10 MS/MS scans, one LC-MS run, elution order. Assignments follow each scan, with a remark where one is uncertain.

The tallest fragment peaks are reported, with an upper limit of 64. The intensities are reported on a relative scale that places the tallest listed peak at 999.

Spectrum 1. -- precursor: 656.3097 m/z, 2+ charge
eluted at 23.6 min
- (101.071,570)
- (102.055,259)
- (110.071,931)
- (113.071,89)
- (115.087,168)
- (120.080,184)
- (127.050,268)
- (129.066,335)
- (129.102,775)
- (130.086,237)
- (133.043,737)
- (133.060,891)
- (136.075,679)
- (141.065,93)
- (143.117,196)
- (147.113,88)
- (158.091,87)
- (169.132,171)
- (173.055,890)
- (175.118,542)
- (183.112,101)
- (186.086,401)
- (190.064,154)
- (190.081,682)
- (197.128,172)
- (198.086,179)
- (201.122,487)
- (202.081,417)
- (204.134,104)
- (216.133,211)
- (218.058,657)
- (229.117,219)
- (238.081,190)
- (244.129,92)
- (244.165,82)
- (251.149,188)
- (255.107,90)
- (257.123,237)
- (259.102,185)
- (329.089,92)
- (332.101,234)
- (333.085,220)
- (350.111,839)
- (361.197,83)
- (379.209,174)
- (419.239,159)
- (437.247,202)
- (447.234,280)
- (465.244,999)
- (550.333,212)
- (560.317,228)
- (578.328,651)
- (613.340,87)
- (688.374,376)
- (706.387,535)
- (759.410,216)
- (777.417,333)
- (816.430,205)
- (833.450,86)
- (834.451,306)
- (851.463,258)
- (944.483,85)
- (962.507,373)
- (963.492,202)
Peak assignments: 465.244 b4+, 110.071 imm(H), 133.060 y1+, 173.055 y2-NH3+, 350.111 y3+, 133.043 imm(C(cam)), 190.081 y2+, 218.058 internal C(+57.02)G, 578.328 b5+, 101.071 imm(Q), 706.387 b6+, 201.122 a2+, 186.086 internal GQ, 688.374 b6-H2O+, 962.507 b9+, 129.066 internal AG, 777.417 b7+, 834.451 b8+, 447.234 b4-H2O+, 102.055 a1+, 257.123 internal QAG, 332.101 y3-H2O+, 560.317 b5-H2O+, 333.085 y3-NH3+, 229.117 b2+, 759.410 b7-H2O+, 550.333 a5+, 816.430 b8-H2O+, 437.247 a4+, 251.149 internal HI, 379.209 internal HIQ, 190.064 internal C(+57.02)G-CO, 158.091 internal GQ-CO, 944.483 b9-H2O+
Peptide call: EVVHIQAGQC(+57.02)GN (99%)
Bond coverage: 9 of 11
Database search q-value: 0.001
Protein match: Beta-tubulin (PTTT1_LOCUS7009, A0A8J9X133)
Location: 3-14
Organism: Phaeodactylum tricornutum
Specificity: one end was not made by the enzyme

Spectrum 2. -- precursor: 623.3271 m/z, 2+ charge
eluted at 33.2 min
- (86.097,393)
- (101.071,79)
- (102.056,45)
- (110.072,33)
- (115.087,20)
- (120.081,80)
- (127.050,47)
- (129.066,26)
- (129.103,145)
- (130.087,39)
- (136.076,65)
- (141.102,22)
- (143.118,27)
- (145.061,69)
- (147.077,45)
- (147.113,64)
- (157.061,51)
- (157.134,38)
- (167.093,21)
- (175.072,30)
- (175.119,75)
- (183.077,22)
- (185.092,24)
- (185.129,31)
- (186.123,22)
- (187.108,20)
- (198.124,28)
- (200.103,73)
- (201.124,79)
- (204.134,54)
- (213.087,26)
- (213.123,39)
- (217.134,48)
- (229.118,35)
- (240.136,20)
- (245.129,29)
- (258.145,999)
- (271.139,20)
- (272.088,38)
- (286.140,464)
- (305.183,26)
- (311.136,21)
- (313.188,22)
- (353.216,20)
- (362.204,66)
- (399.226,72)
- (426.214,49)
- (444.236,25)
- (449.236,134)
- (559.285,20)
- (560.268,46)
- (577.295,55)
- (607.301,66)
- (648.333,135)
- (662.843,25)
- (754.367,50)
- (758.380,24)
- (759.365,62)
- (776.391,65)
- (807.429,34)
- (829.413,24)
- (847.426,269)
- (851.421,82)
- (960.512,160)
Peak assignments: 258.145 a2+, 286.140 b2+, 86.097 imm(L/I), 847.426 y9+, 960.512 y10+, 129.103 y1-H2O+, 648.333 y7+, 449.236 y5+, 101.071 imm(Q), 200.103 internal AQ, 399.226 b3+, 145.061 a1+, 362.204 y4+, 776.391 y8+, 147.113 y1+, 759.365 y8-NH3+, 577.295 y6+, 204.134 y2+, 560.268 y6-NH3+, 130.087 y1-NH3+, 157.134 internal IA-CO, 185.129 internal IA, 305.183 y3+, 829.413 y9-H2O+, 758.380 y8-H2O+, 313.188 internal IAQ, 186.123 y2-H2O+, 559.285 y6-H2O+, 271.139 internal AQA, 187.108 y2-NH3+
Peptide call: (+57.02)-DLIAQAQSGTGK (55%); alternatively D(+57.02)LIAQAQSGTGK (20%)
Positional isomers that this scan does not fully resolve.

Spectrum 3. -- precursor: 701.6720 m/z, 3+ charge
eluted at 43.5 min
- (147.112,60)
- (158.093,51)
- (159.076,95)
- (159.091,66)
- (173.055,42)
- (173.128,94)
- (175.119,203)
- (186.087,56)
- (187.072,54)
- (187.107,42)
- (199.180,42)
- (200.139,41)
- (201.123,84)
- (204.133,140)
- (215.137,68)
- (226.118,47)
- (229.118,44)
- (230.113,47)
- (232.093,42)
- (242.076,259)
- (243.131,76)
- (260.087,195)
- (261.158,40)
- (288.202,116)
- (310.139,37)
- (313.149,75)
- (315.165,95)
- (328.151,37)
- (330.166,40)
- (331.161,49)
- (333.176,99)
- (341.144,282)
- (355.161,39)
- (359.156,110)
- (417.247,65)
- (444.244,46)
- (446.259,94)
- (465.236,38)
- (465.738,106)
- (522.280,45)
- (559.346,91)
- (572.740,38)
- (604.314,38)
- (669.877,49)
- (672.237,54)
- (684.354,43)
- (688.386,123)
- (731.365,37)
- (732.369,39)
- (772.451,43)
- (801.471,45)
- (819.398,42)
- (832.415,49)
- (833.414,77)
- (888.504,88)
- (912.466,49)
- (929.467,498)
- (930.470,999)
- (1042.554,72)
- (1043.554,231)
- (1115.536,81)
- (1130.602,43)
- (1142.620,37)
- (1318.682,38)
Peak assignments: 204.133 y2+, 688.386 y6+, 333.176 y3+, 315.165 y3-H2O+, 446.259 y4+, 559.346 y5+, 888.504 y8+, 147.112 y1+, 186.087 b2+, 672.237 b6+, 158.093 a2+, 801.471 y7+, 1130.602 y12+, 187.107 y2-NH3+, 1318.682 y14+, 572.740 b12++
Peptide call: (+57.02)-AGDM(+15.99)SHISTGGGASLELLEGK (60%); alternatively AGDM(+15.99)SH(+57.02)ISTGGGASLELLEGK (10%)
Positional isomers that this scan does not fully resolve.

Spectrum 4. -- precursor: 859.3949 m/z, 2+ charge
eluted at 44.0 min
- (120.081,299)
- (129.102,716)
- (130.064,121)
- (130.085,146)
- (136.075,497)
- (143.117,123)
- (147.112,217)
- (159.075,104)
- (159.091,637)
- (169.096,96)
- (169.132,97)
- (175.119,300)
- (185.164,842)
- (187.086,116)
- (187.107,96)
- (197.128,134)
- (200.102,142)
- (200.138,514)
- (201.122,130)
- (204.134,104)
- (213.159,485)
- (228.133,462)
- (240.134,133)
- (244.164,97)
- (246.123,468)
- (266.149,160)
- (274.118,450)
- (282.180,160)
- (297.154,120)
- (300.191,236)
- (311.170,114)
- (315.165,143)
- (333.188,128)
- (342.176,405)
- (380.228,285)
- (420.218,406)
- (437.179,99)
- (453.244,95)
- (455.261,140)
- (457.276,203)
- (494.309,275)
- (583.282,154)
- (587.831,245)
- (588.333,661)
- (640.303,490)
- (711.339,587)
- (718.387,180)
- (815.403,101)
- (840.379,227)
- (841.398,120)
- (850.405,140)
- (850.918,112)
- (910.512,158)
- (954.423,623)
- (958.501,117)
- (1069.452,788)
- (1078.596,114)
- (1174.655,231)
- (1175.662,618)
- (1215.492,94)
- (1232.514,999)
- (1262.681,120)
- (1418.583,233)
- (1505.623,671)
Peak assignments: nothing assigned
Peptide call: unknown

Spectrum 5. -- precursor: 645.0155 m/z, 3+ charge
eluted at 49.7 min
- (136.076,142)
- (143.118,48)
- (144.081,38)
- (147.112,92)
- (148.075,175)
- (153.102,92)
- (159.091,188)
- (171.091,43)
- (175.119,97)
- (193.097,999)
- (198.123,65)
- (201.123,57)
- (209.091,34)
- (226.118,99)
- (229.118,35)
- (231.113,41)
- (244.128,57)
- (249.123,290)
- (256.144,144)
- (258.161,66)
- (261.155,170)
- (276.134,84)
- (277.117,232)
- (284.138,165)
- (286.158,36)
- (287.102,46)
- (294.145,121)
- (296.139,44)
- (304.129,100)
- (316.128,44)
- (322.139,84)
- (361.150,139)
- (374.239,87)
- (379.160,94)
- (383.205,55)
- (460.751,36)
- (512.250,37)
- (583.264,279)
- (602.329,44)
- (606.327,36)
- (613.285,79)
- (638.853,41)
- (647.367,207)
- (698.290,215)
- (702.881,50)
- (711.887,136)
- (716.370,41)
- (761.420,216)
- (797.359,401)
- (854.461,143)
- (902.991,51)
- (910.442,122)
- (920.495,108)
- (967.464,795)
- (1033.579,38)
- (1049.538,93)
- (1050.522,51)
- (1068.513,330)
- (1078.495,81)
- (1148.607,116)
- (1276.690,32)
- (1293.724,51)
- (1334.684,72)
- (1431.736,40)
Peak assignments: 761.420 y14++, 647.367 y12++, 159.091 imm(W), 261.155 y2+, 854.461 y15++, 711.887 y13++, 226.118 b2+, 147.112 y1+, 374.239 y3+, 198.123 a2+, 244.128 y2-NH3+, 383.205 internal PWV, 902.991 y16++, 1293.724 y12+, 702.881 y13-H2O++, 602.329 y16+++, 638.853 y12-NH3++, 512.250 internal PWVE, 1276.690 y12-NH3+
Peptide call: (+57.02)-APWVEPLRGPNGLDINK (80%)

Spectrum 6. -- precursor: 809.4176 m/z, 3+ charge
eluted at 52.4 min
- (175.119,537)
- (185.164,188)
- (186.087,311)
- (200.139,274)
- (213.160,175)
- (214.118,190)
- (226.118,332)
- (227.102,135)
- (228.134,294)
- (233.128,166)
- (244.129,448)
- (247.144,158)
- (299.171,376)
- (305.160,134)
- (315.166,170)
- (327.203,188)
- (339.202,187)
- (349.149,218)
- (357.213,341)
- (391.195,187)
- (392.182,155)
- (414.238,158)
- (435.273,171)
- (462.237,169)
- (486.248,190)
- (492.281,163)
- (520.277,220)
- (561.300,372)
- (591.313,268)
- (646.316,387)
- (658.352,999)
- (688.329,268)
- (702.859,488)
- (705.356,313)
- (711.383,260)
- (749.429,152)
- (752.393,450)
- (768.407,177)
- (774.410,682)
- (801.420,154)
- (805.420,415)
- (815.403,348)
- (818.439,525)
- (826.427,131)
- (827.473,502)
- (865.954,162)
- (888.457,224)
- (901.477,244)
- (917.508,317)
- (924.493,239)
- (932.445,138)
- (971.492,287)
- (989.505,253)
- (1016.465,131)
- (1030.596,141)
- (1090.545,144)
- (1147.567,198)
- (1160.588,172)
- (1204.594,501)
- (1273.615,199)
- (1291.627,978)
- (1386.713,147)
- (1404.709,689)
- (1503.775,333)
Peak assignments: nothing assigned
Peptide call: unidentified

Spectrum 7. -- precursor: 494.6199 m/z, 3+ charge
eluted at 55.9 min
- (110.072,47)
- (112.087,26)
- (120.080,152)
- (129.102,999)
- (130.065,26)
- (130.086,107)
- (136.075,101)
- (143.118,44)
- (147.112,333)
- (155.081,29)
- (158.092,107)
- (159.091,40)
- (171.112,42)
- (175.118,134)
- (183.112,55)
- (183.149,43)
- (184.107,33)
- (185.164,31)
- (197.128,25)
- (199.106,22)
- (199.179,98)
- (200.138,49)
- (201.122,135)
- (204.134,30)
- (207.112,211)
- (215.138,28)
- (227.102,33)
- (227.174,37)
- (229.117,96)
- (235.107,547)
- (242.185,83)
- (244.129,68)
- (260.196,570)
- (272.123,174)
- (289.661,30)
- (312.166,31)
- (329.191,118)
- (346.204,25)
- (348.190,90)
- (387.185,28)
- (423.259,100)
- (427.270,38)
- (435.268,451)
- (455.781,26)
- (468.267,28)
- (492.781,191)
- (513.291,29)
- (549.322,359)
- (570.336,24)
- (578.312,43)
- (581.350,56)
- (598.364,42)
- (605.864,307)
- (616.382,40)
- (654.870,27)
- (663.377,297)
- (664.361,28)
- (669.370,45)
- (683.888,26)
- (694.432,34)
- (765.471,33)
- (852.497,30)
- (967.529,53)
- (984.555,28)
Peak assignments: 129.102 a1+, 435.268 y8++, 549.322 y10++, 605.864 y11++, 663.377 y12++, 492.781 y9++, 272.123 b2+, 201.122 internal DI-CO, 175.118 y1+, 329.191 y3+, 158.092 y1-NH3+, 199.179 internal IL-CO, 229.117 internal DI, 244.129 a2+, 581.350 y5-NH3+, 967.529 y9-NH3+, 227.174 internal IL, 694.432 y6-NH3+, 765.471 y7-NH3+, 312.166 y3-NH3+, 852.497 y8-NH3+, 155.081 internal PG, 984.555 y9+, 468.267 y4-NH3+, 387.185 internal LDSA, 654.870 y12-NH3++, 112.087 imm(R-NH3)
Peptide call: (+57.02)-VDILDSALLRPGR (85%)
Bond coverage: 7 of 12
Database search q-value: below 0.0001
Protein match: AAA+ ATPase domain-containing protein (PHATRDRAFT_17504, B7FPI1)
Location: 343-355
Organism: Phaeodactylum tricornutum

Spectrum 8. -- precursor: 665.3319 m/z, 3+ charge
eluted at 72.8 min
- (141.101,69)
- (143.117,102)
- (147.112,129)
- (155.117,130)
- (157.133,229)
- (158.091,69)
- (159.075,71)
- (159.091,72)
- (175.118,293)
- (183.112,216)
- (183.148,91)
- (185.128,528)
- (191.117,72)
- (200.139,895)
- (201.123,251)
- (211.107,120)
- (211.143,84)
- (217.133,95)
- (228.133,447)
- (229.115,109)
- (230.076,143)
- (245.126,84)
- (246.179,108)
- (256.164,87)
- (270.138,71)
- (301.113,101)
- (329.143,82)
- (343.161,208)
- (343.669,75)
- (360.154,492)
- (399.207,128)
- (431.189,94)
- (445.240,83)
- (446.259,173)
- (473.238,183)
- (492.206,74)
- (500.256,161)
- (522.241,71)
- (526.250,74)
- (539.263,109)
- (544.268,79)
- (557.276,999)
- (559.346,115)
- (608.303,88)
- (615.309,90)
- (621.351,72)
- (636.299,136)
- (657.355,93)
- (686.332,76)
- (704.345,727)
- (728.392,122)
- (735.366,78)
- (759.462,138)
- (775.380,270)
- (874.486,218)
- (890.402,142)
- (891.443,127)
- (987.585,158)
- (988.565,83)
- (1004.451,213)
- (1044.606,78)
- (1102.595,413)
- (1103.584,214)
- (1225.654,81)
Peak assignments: 557.276 y5+, 704.345 y6+, 185.128 b2+, 360.154 internal PFD, 175.118 y1+, 775.380 y7+, 157.133 a2+, 1004.451 y9+, 473.238 internal PFDL, 500.256 y4+, 890.402 y8+, 636.299 internal PFDLY, 399.207 y3+, 728.392 b7+, 539.263 y5-H2O+, 301.113 internal NDA, 431.189 internal APFD, 615.309 b6+, 256.164 b3+, 329.143 internal VND, 735.366 internal PFDLYV, 686.332 y6-H2O+, 343.669 y6-H2O++, 492.206 internal YVND, 270.138 y5-H2O++, 158.091 y1-NH3+
Peptide call: LAAPFDLYVNDAFGTAH(+15.99)R (75%)

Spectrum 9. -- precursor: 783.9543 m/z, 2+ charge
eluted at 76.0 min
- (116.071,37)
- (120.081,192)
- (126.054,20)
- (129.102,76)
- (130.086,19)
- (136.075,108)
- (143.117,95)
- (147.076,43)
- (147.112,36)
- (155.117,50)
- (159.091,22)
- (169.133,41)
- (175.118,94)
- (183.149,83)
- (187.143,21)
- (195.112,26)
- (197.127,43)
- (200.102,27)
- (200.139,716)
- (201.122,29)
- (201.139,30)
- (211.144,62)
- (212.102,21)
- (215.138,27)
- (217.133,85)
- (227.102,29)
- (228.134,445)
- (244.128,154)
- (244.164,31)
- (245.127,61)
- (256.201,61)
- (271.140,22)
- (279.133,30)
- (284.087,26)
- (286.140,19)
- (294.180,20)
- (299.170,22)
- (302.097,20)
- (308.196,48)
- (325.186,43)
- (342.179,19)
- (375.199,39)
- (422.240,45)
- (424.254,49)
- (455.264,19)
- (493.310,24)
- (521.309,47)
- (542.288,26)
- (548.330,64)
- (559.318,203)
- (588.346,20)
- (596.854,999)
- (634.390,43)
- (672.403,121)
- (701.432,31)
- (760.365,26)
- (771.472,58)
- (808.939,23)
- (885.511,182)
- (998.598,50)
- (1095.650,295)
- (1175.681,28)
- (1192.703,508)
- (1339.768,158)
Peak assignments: 596.854 y11++, 200.139 a2+, 1192.703 y11+, 228.134 b2+, 1095.650 y10+, 559.318 y5+, 120.081 imm(F), 885.511 y8+, 1339.768 y12+, 672.403 y6+, 175.118 y1+, 183.149 internal PI-CO, 548.330 y10++, 211.144 internal PI, 245.127 y2-NH3+, 771.472 y7+, 998.598 y9+, 424.254 internal PINV, 308.196 internal PPI, 521.309 internal PPINV, 422.240 internal PPIN, 634.390 internal PPINVL, 325.186 internal PIN, 375.199 b3+, 201.122 internal SL, 1175.681 y11-NH3+, 195.112 internal PP, 542.288 y5-NH3+, 588.346 y11-NH3++, 455.264 internal IFPP, 342.179 internal FPP
Peptide call: (+57.02)-GIFPPINVLPSLSR (70%)

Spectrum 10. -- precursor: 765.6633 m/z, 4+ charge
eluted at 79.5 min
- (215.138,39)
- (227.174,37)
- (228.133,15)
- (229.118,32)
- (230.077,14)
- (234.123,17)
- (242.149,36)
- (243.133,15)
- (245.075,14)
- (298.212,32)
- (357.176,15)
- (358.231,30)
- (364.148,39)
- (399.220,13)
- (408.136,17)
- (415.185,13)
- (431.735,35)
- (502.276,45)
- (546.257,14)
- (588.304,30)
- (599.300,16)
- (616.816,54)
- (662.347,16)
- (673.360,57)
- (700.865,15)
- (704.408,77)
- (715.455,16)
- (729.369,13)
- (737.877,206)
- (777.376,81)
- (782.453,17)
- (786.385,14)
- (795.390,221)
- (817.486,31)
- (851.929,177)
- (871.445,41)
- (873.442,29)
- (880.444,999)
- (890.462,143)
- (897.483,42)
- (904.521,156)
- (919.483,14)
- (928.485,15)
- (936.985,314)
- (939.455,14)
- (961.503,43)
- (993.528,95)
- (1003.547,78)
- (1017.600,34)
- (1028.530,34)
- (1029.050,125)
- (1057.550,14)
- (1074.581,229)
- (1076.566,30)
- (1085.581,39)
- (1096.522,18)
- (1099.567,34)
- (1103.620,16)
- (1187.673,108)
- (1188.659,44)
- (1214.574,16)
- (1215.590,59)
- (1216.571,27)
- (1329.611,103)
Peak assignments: 880.444 y15++, 936.985 y16++, 1074.581 b9+, 795.390 y13++, 737.877 y12++, 851.929 y14++, 890.462 b7+, 1029.050 y18++, 1187.673 b10+, 993.528 y17++, 777.376 b6+, 1003.547 b8+, 1215.590 y10-NH3+, 673.360 y11++, 616.816 y10++, 502.276 b8++, 871.445 y15-H2O++, 1085.581 y19++, 215.138 internal LT, 227.174 internal II, 242.149 internal LQ, 298.212 internal IIA, 229.118 internal DI, 358.231 y6++, 873.442 b7-NH3+, 715.455 y6+, 662.347 b5+, 243.133 internal EL, 357.176 internal LQD, 245.075 internal DE, 1057.550 b9-NH3+, 786.385 y13-H2O++, 399.220 internal LGID, 415.185 internal GIDE, 729.369 y12-NH3++
Peptide call: YKELQDIIAILGIDELSEED(+57.02)RLTVAR (25%); alternatively YKELQDIIAILGIDELSE(+57.02)EDRLTVAR (25%); alternatively YKELQDIIAILGIDELSEE(+57.02)DRLTVAR (25%)
Positional isomers that this scan does not fully resolve.

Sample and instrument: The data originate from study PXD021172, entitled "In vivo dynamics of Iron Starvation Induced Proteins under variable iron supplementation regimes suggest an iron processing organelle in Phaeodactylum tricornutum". Biological source: Phaeodactylum tricornutum. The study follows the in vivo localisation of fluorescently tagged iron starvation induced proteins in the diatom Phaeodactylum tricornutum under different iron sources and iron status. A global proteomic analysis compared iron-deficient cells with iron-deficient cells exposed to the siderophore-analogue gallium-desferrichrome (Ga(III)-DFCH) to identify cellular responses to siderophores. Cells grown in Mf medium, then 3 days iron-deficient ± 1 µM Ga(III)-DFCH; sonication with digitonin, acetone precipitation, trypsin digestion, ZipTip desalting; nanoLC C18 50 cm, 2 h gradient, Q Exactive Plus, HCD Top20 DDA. Conditions of this sample: material: cells. Proteins were subjected to digestion with trypsin. Mass spectrometer used: Q Exactive Plus.